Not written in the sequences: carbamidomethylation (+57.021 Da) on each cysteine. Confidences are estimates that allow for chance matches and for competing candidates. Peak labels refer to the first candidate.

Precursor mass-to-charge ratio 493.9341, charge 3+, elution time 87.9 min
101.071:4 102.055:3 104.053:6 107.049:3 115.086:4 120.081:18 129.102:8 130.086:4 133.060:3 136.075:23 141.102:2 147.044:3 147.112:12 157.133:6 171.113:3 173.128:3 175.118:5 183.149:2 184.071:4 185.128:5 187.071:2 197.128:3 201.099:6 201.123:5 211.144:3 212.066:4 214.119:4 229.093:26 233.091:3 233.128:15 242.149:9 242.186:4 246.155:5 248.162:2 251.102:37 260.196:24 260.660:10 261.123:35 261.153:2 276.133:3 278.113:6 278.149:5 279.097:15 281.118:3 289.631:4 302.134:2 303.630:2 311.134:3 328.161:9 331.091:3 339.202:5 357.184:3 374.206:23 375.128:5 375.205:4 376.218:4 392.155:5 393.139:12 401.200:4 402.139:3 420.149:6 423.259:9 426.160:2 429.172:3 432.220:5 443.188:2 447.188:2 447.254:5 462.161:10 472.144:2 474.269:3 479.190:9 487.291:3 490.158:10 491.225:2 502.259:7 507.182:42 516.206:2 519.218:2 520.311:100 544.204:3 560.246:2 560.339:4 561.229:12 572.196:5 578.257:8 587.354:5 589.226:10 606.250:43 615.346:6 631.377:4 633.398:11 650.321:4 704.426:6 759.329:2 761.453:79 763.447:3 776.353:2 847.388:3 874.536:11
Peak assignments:
* 147.112 = y1 +K
* 260.196 = y2 +L
* 423.259 = y3 +Y
* 520.311 = y4 +P
* 260.660 = y4++
* 633.398 = y5 +L
* 704.426 = y6 +A
* 761.453 = y7 +G
* 874.536 = y8 +I
* 279.097 = b2 +DY
* 393.139 = b3 +N
* 507.182 = b4 +N
* 606.250 = b5 +V
* 776.353 = b7 +IG
* 847.388 = b8 +A
* 129.102 = y1-H2O
* 130.086 = y1-NH3
* 242.186 = y2-H2O
* 375.128 = b3-H2O
* 490.158 = b4-NH3
* 589.226 = b5-NH3
* 759.329 = b7-NH3
* 251.102 = a2
* 479.190 = a4
* 578.257 = a5
* 157.133 = int(AL-CO)
* 171.113 = int(IG)
* 183.149 = int(LP-CO)
* 185.128 = int(AL)
* 201.099 = int(NN-CO)
* 211.144 = int(LP)
* 214.119 = int(NV)
* 229.093 = int(NN)
* 233.128 = int(PY-CO)
* 242.149 = int(IGA)
* 261.123 = int(PY)
* 278.113 = int(YN)
* 328.161 = int(NNV)
* 339.202 = int(GALP)
* 374.206 = int(LPY)
* 392.155 = int(YNN)
* 487.291 = int(LPYL)
* 491.225 = int(YNNV)
* 136.075 = Imm-Y
Candidate sequences:
1. DYNNVIGALPYLK, 99%
Mods: none | Theoretical neutral mass: 1478.7769 Da | Precursor error: +2.4 ppm | Intensity explained: 74% | Protein match: 50S ribosomal protein L35 (AXG93_1276s1070, A0A176WGX0) | Species: Marchantia polymorpha | Precursor neutral mass: 1478.780 Da | Order taken from the database: D1-Y2

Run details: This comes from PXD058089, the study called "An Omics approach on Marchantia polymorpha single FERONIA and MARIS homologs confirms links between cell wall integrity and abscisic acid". The sample was taken from Marchantia polymorpha. Conditions of this sample: run type: fraction series; material: thallus with rhizoids; pooled conditions: Tak-1, Tak-2, Mpfer-1, Mpmri-1; extract: strong cation exchange fractionation; fraction: SCX fraction 5. The peptides come from proteins digested with trypsin. Acquisition: HCD on Q Exactive Plus.